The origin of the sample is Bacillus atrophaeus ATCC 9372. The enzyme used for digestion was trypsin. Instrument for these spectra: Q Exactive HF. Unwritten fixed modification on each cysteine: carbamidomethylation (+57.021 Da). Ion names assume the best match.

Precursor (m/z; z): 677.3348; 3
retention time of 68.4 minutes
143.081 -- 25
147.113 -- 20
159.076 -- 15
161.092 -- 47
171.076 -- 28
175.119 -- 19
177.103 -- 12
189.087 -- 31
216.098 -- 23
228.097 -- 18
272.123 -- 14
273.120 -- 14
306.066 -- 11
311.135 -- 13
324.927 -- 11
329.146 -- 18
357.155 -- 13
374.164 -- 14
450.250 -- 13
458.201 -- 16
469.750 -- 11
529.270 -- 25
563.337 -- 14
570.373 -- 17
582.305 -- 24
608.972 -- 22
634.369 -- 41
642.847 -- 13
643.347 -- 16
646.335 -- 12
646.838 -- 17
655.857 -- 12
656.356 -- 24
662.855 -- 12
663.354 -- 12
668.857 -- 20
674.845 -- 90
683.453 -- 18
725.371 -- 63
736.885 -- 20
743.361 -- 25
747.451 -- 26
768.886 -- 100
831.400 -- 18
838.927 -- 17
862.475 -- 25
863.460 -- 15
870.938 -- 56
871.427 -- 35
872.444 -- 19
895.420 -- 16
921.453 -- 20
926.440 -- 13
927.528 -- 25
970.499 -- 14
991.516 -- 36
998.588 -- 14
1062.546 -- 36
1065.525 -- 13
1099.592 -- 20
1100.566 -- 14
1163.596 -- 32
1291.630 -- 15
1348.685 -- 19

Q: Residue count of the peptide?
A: A total of 20 residues.

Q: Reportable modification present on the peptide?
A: Yes, this peptide carries oxidation on M18.

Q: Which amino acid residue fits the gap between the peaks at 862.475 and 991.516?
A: Difference 129.041, in line with glutamate (E) (residue mass 129.043).

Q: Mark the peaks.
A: 147.113 y1, 159.076 internal TG, 161.092 a2, 171.076 b2-H2O, 189.087 b2, 216.098 internal TGG, 272.123 b3-H2O, 329.146 b4-H2O, 450.250 y3, 563.337 y4, 570.373 y5-CH4SO, 582.305 y10++, 634.369 y5, 642.847 y13-CH4SO++, 643.347 y13-CH4SO++ iso1, 646.335 y12++, 646.838 y12++ iso1, 674.845 y13++, 683.453 y6-CH4SO, 725.371 y14++, 736.885 y15-CH4SO++, 747.451 y6, 768.886 y15++, 838.927 y17-CH4SO++, 862.475 y7, 870.938 y17++, 921.453 y18++, 927.528 y8-CH4SO, 991.516 y8, 1062.546 y9, 1163.596 y10, 1348.685 y13

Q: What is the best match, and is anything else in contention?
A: {"TSTGFSTGGATAEDIALM[Oxidation]RK": "almost certain"}

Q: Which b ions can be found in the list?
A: b2.

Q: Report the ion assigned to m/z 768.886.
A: m/z 768.886 is identified as y15++, representing the last 15 residues (STGGATAEDIALMRK), charge 2+.

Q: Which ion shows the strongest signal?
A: m/z 768.886 is labelled y15++, which refers to the last 15 residues (STGGATAEDIALMRK), charge 2+.